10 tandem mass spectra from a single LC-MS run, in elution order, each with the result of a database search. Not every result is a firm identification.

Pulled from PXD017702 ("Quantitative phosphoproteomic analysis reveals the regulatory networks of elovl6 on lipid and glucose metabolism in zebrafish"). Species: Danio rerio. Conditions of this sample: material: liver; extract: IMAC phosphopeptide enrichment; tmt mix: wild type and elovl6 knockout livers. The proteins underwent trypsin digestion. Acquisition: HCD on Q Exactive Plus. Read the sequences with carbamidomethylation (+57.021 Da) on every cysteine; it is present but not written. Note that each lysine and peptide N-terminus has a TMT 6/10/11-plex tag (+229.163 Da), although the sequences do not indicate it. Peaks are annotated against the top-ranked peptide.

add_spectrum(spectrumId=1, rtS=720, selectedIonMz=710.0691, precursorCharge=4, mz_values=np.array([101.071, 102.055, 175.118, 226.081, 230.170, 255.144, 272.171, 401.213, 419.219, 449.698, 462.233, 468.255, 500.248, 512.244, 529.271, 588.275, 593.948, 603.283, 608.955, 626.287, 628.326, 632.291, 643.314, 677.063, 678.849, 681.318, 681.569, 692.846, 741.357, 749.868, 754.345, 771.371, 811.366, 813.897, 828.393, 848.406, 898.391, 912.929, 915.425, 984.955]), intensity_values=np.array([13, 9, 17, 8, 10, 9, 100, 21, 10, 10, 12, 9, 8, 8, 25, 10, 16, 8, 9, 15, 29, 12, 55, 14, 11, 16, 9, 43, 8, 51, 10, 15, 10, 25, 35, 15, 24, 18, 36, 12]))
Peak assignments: no assignments
Peptide matches: no reliable match

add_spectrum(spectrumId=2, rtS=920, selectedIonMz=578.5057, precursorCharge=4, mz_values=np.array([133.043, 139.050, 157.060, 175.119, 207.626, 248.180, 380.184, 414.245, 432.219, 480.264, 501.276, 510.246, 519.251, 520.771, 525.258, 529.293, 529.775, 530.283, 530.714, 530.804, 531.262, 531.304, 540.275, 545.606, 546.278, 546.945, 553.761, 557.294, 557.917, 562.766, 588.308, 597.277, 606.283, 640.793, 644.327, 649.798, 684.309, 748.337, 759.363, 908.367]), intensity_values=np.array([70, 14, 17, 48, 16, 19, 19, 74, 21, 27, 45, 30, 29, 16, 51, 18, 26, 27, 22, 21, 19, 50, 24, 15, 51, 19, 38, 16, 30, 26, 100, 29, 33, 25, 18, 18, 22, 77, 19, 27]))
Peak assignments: y1 at 175.119 | y4 at 414.245 | y4^2 at 207.626 | y5 at 501.276 | y6 at 588.308 | y7 at 748.337 | y8 at 908.367 | b6-H2O^2 at 432.219 | b8-H2O^2 at 519.251 | b9-H2O^2 at 562.766 | b10-H2O^2 at 606.283 | b11-H2O^2 at 649.798 | Imm-C(cam) at 133.043
Peptide matches:
  RASIGS[Phospho]SSSSSSCCSSPAAR: long shot
  RASIGSSSSSSS[Phospho]CCSSPAAR: long shot
  RASIGSS[Phospho]SSSSSCCSSPAAR: long shot
  RASIGSSS[Phospho]SSSSCCSSPAAR: long shot

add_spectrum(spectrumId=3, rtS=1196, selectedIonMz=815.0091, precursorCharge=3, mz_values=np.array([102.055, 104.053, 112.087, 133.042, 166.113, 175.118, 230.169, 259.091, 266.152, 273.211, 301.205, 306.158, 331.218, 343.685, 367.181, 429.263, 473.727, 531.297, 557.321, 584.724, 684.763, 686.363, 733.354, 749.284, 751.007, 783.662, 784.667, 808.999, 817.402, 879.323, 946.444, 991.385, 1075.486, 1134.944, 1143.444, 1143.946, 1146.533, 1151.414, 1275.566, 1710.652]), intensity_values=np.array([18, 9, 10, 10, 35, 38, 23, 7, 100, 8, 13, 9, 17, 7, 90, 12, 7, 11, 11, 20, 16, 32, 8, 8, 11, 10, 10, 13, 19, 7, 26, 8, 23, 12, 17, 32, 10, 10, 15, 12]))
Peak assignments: y1 at 175.118 | y2 at 331.218 | y2^2 at 166.113 | y4 at 531.297 | y4^2 at 266.152 | y6 at 733.354 | y6^2 at 367.181 | y9^2 at 584.724 | y11^2 at 684.763 | y12^2 at 749.284 | y14^2 at 879.323 | b1 at 301.205 | b2 at 429.263 | b3 at 557.321 | b4 at 686.363 | b5 at 817.402 | b6 at 946.444 | b7 at 1075.486 | b8 at 1146.533 | b9 at 1275.566 | b12 at 1710.652 | b17^2 at 1134.944 | y8-NH3 at 991.385 | y9-NH3 at 1151.414 | a1 at 273.211 | p-H2O^3 at 808.999 | internal EE at 259.091 | Imm-E at 102.055 | Imm-M at 104.053 | Imm-R-NH3 at 112.087 | Imm-C(cam) at 133.042 | intact tag at 230.169
Peptide matches:
  AQQEMEEAECCDSDAERR: likely

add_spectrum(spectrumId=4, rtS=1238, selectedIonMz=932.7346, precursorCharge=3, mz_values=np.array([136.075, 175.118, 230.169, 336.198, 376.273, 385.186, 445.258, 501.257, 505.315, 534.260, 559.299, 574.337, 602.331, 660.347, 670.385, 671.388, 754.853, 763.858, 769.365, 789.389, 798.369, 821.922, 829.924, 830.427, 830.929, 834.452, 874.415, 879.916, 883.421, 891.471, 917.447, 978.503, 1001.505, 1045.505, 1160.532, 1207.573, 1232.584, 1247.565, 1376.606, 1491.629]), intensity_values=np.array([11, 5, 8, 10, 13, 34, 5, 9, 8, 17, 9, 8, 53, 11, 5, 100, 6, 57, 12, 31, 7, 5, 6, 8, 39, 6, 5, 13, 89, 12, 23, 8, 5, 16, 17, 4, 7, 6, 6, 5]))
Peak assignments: y1 at 376.273 | y2 at 505.315 | y4 at 769.365 | y4^2 at 385.186 | b2 at 445.258 | b3 at 559.299 | b4 at 660.347 | b5 at 789.389 | b6 at 917.447 | b7 at 1045.505 | b8 at 1160.532 | b9 at 1247.565 | b10 at 1376.606 | b11 at 1491.629 | y3-H3PO4 at 574.337 | y4-H3PO4 at 671.388 | y4-H3PO4^2 at 336.198 | y5-H3PO4 at 834.452 | y6-H3PO4 at 891.471 | y7-H3PO4 at 978.503 | y10-H3PO4 at 1207.573 | Imm-Y at 136.075 | intact tag at 230.169
Peptide matches:
  SQNTEQQDSEN[Deamidated]GGDSGYPS[Phospho]EK: very likely

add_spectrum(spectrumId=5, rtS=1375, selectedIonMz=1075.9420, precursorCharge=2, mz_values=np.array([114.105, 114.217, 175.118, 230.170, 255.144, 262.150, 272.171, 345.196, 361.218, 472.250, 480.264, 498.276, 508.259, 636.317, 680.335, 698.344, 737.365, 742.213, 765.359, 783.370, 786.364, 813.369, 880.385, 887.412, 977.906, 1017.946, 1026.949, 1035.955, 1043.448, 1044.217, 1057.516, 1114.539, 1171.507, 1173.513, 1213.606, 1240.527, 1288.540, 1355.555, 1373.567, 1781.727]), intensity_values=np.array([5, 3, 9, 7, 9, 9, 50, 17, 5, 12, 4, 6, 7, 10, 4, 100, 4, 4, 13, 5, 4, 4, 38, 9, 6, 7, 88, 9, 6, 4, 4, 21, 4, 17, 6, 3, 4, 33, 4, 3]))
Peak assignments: y1 at 175.118 | y2 at 272.171 | y4 at 472.250 | y6 at 698.344 | y7 at 813.369 | b1 at 345.196 | b2 at 508.259 | b3 at 636.317 | b4 at 765.359 | b5 at 880.385 | y2-NH3 at 255.144 | y6-H2O at 680.335 | a2 at 480.264 | a4 at 737.365 | p-H3PO4^2 at 1026.949 | intact tag at 230.170
Peptide matches:
  DYQEN[Deamidated]Y[Phospho]QSDPEAEPR: toss-up
  DYQENYQS[Phospho]DPEAEPR selected as M+1: long shot

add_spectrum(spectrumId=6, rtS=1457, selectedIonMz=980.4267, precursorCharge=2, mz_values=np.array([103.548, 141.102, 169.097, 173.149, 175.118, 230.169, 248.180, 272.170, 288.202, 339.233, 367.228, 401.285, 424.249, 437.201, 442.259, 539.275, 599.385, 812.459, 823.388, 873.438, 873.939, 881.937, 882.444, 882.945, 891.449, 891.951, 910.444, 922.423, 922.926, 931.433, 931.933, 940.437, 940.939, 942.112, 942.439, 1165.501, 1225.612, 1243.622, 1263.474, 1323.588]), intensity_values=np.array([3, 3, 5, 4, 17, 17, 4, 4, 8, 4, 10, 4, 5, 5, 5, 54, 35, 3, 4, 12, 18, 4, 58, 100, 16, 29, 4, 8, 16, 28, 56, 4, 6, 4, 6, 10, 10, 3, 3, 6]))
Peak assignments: y1 at 175.118 | y2 at 288.202 | y3 at 401.285 | y5 at 599.385 | y8 at 910.444 | b1 at 367.228 | b2 at 424.249 | b3 at 539.275 | y8-H3PO4 at 812.459 | y13-H3PO4 at 1323.588 | b7-H3PO4 at 823.388 | b11-H3PO4 at 1263.474 | a1 at 339.233 | p-H3PO4^2 at 931.433 | intact tag at 230.169 | p-H3PO4^2 iso1 at 931.933
Peptide matches:
  HGN[Deamidated]GT[Phospho]GSES[Phospho]GSPTLLR: very likely

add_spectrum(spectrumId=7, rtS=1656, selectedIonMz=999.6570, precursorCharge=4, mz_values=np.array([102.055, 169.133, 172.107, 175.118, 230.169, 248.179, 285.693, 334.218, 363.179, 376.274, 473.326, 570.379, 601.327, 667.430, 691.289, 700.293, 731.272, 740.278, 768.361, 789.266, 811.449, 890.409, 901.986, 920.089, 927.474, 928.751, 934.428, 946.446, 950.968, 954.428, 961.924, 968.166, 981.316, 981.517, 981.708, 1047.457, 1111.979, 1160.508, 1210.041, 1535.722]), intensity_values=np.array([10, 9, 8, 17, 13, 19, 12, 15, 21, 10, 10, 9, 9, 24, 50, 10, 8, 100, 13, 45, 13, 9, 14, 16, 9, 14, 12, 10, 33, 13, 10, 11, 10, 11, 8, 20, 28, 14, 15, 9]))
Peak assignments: y1 at 175.118 | y3 at 363.179 | y13^2 at 789.266 | b7 at 927.474 | b13 at 1535.722 | b13^2 at 768.361 | b17^2 at 954.428 | b19^2 at 1047.457 | b20^2 at 1111.979 | b21^2 at 1160.508 | b22^2 at 1210.041 | y13-H3PO4^2 at 740.278 | Imm-E at 102.055 | intact tag at 230.169
Peptide matches:
  HITSSGDHEGLGN[Deamidated]GGEEGEEPVPPQS[Phospho]EEGS[Phospho]QDGMR: likely

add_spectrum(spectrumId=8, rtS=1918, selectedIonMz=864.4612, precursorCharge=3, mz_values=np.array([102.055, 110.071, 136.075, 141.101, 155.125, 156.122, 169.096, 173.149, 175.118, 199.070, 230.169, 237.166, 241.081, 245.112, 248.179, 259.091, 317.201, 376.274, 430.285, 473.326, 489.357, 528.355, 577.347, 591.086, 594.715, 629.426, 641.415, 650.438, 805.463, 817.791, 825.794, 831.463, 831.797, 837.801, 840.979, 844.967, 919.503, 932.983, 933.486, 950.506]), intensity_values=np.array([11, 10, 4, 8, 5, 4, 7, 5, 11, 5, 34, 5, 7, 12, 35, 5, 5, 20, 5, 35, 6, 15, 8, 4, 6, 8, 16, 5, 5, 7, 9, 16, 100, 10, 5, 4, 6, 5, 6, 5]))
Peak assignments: y1 at 175.118 | y3 at 629.426 | b1 at 317.201 | b2 at 430.285 | b3 at 577.347 | b5 at 805.463 | b6 at 919.503 | y5-H3PO4^2 at 528.355 | y11-H3PO4^2 at 844.967 | b13-H3PO4^2 at 932.983 | p-H3PO4^3 at 831.797 | Imm-E at 102.055 | intact tag at 230.169 | b13-H3PO4^2 iso1 at 933.486
Peptide matches:
  SIFLN[Deamidated]NTESSDKS[Phospho]PKR: likely

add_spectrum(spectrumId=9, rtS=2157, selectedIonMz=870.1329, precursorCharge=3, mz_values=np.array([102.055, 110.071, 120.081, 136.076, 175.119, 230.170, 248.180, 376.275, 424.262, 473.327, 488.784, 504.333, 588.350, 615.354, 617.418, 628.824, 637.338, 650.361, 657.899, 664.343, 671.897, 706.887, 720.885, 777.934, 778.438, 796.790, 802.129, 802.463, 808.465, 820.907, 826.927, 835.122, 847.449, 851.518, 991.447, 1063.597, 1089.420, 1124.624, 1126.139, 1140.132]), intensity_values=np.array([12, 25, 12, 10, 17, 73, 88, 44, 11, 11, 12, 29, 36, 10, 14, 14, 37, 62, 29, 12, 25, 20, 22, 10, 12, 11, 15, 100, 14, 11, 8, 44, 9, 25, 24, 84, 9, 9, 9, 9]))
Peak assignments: y1 at 376.275 | y2 at 504.333 | y3 at 617.418 | y5 at 851.518 | y7 at 1063.597 | y9-H2O^2 at 615.354 | Imm-E at 102.055 | Imm-F at 120.081 | Imm-Y at 136.076 | intact tag at 230.170
Peptide matches:
  IRRYS[Phospho]EVM[Oxidation]ALPDSFIQK selected as M+1: likely
  IRRY[Phospho]SEVM[Oxidation]ALPDSFIQK selected as M+1: long shot

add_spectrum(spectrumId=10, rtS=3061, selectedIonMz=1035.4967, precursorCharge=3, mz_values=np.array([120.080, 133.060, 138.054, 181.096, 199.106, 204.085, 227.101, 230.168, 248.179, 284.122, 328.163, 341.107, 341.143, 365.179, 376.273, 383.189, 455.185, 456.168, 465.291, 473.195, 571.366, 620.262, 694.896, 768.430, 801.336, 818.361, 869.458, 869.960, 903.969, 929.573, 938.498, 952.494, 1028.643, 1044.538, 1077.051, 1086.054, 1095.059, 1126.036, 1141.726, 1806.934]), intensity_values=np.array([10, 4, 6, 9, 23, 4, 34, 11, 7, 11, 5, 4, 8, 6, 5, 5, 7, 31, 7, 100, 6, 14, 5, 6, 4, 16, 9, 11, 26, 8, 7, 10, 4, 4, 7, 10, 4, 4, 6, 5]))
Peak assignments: y1 at 133.060 | y5 at 473.195 | y6 at 620.262 | y8 at 818.361 | b4 at 929.573 | b4^2 at 465.291 | b5 at 1028.643 | b6 at 1141.726 | b6^2 at 571.366 | b8^2 at 694.896 | b9^2 at 768.430 | b11^2 at 869.458 | y5-H2O at 455.185 | y5-NH3 at 456.168 | y8-NH3 at 801.336 | b12-H3PO4 at 1806.934 | b12-H3PO4^2 at 903.969 | b13-H3PO4^2 at 952.494 | b15-H3PO4^2 at 1044.538 | b16-H3PO4^2 at 1095.059 | internal TP-H2O at 181.096 | internal TP at 199.106 | internal PE at 227.101 | internal PEG at 284.122 | internal PEGG at 341.143 | internal PPST at 383.189 | Imm-F at 120.080 | intact tag at 230.168 | b11^2 iso1 at 869.960
Peptide matches:
  NIKDVLSCFSDS[Phospho]PPSTPTFPEGGN: very likely
Peptide ends: one end was not made by the enzyme